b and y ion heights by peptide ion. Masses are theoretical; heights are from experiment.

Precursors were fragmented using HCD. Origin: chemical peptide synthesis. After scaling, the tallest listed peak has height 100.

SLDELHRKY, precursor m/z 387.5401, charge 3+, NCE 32
[182.081]=8.0 y1;
[201.123]=17.0 b2;
[302.172]=36.0 y4²⁺;
[310.176]=9.0 y2;
[358.714]=36.0 y5²⁺;
[423.235]=15.0 y6²⁺;
[466.277]=38.0 y3;
[480.749]=70.0 y7²⁺;
[537.291]=12.0 y8²⁺;
[603.336]=100.0 y4;
[716.420]=47.0 y5;
[845.463]=11.0 y6;
[960.490]=11.0 y7

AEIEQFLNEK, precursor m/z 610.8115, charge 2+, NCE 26
[147.113]=6.0 y1;
[201.087]=100.0 b2;
[276.155]=9.0 y2;
[314.171]=25.0 b3;
[389.708]=4.0 y6²⁺;
[390.198]=35.0 y3;
[443.214]=11.0 b4;
[454.230]=3.0 y7²⁺;
[503.282]=22.0 y4;
[510.772]=40.0 y8²⁺;
[571.272]=5.0 b5;
[575.293]=3.0 y9²⁺;
[650.351]=35.0 y5;
[718.341]=6.0 b6;
[778.409]=45.0 y6;
[831.425]=3.0 b7;
[907.452]=64.0 y7;
[1020.536]=47.0 y8;
[1074.510]=1.0 b9

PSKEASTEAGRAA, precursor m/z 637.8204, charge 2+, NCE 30
[185.092]=11.0 b2;
[313.187]=39.0 b3;
[374.215]=17.0 y4;
[442.230]=54.0 b4;
[445.252]=24.0 y5;
[513.267]=30.0 b5;
[545.778]=100.0 y11²⁺;
[557.778]=21.0 b11²⁺;
[574.294]=19.0 y6;
[589.294]=79.0 y12²⁺;
[593.297]=16.0 b12²⁺;
[600.299]=11.0 b6;
[675.342]=34.0 y7;
[701.346]=4.0 b7;
[762.374]=85.0 y8;
[830.389]=8.0 b8;
[833.411]=95.0 y9;
[901.426]=8.0 b9;
[962.454]=94.0 y10;
[1090.549]=12.0 y11;
[1177.581]=10.0 y12

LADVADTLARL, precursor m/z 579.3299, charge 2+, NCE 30
[185.128]=37.0 b2;
[300.155]=89.0 b3;
[399.224]=12.0 b4;
[470.261]=4.0 b5;
[573.372]=28.0 y5;
[585.288]=4.0 b6;
[688.399]=51.0 y6;
[759.436]=100.0 y7;
[858.504]=22.0 y8;
[973.531]=54.0 y9;
[1044.568]=18.0 y10

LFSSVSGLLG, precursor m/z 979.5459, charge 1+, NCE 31
[189.123]=33.0 y2;
[261.160]=100.0 b2;
[302.207]=9.0 y3;
[348.192]=53.0 b3;
[435.224]=30.0 b4;
[446.261]=9.0 y5;
[534.292]=23.0 b5;
[621.324]=12.0 b6;
[678.346]=55.0 b7;
[791.430]=55.0 b8;
[904.514]=13.0 b9

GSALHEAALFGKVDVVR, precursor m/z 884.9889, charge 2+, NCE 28
[175.119]=29.0 y1;
[216.098]=8.0 b3;
[274.187]=6.0 y2;
[329.182]=2.0 b4;
[373.256]=36.0 y3;
[466.241]=54.0 b5;
[488.283]=12.0 y4;
[587.351]=13.0 y5;
[595.283]=62.0 b6;
[652.372]=2.0 y12²⁺;
[666.321]=39.0 b7;
[715.446]=7.0 y6;
[720.902]=100.0 y13²⁺;
[737.358]=48.0 b8;
[772.468]=50.0 y7;
[777.444]=40.0 y14²⁺;
[812.962]=14.0 y15²⁺;
[850.442]=38.0 b9;
[919.536]=65.0 y8;
[997.510]=23.0 b10;
[1032.620]=50.0 y9;
[1103.657]=51.0 y10;
[1174.694]=77.0 y11;
[1182.627]=3.0 b12;
[1281.695]=4.0 b13;
[1303.737]=54.0 y12;
[1396.722]=13.0 b14;
[1440.796]=20.0 y13;
[1594.859]=3.0 b16

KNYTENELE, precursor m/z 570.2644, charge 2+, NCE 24
[148.060]=67.0 y1;
[261.145]=37.0 y2;
[375.674]=3.0 b6²⁺;
[390.187]=2.0 y3;
[406.208]=7.0 b3;
[440.196]=37.0 b7²⁺;
[504.230]=3.0 y4;
[507.256]=6.0 b4;
[633.273]=2.0 y5;
[636.299]=12.0 b5;
[734.320]=3.0 y6;
[750.342]=13.0 b6;
[879.384]=100.0 b7;
[992.468]=48.0 b8